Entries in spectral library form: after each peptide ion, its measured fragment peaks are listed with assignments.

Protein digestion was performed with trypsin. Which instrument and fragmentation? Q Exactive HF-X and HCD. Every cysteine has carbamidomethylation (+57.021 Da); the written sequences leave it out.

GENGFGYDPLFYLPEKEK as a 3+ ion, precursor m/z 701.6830
102.057	147	imm E
120.083	695	imm F
129.104	246	y(1)-H2O
136.078	474	imm Y
141.068	325	?
147.115	218	y(1)
159.079	582	a(2)
172.074	194	internal NG
183.152	138	internal PL-CO
185.167	375	?
187.074	589	b(2)
211.147	145	internal PL
213.163	206	?
217.139	213	?
231.064	153	?
245.135	147	?
246.184	189	?
319.144	194	internal NGF
336.124	148	internal GYD
343.165	540	?
358.139	147	b(4)
359.270	141	?
428.256	193	?
442.237	194	?
456.251	433	?
460.188	263	?
555.321	198	?
630.354	999	y(5)
632.362	639	y(10)²⁺
661.397	311	?
689.876	167	y(11)²⁺
743.440	333	y(6)
799.920	397	y(13)²⁺
901.966	138	y(15)²⁺
906.504	465	y(7)
1028.573	171	?
1053.574	441	y(8)
1189.638	146	?
1190.628	148	?
1263.718	404	y(10)
Confidence in the match: 99%

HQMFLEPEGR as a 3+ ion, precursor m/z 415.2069
102.057	442	imm E
110.073	212	imm H
120.083	340	imm F
129.104	608	?
130.088	350	?
136.078	125	?
147.115	920	?
175.121	237	y(1)
183.115	999	?
187.147	147	?
201.126	352	?
211.111	172	?
229.625	394	y(4)²⁺
232.143	320	y(2)
244.169	495	?
246.185	523	?
247.111	209	?
260.200	414	?
266.128	256	b(2)
307.692	255	?
343.167	172	?
345.254	246	?
361.188	182	y(3)
373.285	164	?
388.191	205	?
397.170	266	b(3)
440.181	287	?
442.247	285	?
458.241	896	y(4)
458.337	198	?
488.316	200	?
544.241	421	b(4)
555.331	482	?
569.274	128	y(5)-H2O
573.332	187	?
585.332	148	?
589.347	132	?
602.359	666	?
614.378	227	?
657.326	163	b(5)
Confidence in the match: 99%